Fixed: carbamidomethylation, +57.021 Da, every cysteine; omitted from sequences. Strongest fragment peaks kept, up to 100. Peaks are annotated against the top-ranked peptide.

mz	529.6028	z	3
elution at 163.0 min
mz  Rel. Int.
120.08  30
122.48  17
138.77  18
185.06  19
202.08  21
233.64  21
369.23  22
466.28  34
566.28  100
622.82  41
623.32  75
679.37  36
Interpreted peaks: a2 at 202.08, y4 2+ at 233.64, y3 at 369.23, y4 at 466.28, y9 2+ at 566.28, y10 2+ at 622.82, y11 2+ at 679.37
Peptide matches:
1. NDLLTWIENPPPR and a sodium ion in place of a proton (+21.982 Da), position not fixed by the fragments (confidence 40%)
Precursor neutral mass: 1585.787 Da

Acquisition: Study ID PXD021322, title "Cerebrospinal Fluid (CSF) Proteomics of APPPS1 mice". Species of origin: Mus musculus. The digesting enzyme was trypsin. The mass spectrometer used was Q Exactive, with HCD as the fragmentation method.